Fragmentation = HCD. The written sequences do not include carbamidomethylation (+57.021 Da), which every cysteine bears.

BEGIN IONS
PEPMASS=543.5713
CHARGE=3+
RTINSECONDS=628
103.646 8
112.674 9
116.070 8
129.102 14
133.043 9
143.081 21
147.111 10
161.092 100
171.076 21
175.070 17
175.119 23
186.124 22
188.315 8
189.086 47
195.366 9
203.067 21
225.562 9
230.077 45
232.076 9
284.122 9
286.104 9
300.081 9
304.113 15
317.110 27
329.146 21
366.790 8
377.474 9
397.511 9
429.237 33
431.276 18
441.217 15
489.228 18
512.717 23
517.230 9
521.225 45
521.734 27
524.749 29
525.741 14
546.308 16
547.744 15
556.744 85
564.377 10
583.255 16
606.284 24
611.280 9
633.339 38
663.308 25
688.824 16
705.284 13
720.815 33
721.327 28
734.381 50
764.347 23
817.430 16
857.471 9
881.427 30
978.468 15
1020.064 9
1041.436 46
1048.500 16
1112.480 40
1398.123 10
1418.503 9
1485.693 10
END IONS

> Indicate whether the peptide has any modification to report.
Yes. Reportable: oxidation on M8.

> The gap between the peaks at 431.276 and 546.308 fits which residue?
It works out to 115.032, which fits aspartate (D) (residue mass 115.027).

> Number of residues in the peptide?
14 residues.

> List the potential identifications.
  TSDNVACM(ox)TSDQKR - confident

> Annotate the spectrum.
133.043 imm(C(cam)) | 161.092 a(2) | 171.076 b(2)-H2O | 175.070 SD-CO internal | 175.119 y(1) | 189.086 b(2) | 203.067 SD internal | 230.077 DN internal | 232.076 AC internal | 286.104 b(3)-H2O | 304.113 b(3) | 317.110 SDN internal | 329.146 DNV internal | 431.276 y(3) | 441.217 y(7)++ | 489.228 a(5) | 512.717 y(8)-NH3++ | 517.230 b(5) | 521.225 y(8)++ | 524.749 y(9)-CH4SO++ | 546.308 y(4) | 547.744 y(9)-H2O++ | 556.744 y(9)++ | 606.284 y(10)++ | 633.339 y(5) | 663.308 y(11)++ | 720.815 y(12)++ | 734.381 y(6) | 881.427 y(7) | 1041.436 y(8) | 1112.480 y(9)

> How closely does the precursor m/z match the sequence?
The error is -0.6 ppm relative to the theoretical m/z of 543.5716.

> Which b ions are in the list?
b2, b3 and b5.

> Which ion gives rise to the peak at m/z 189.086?
The ion b(2) gives the peak at m/z 189.086; it corresponds to the first 2 residues (TS), charge 1+.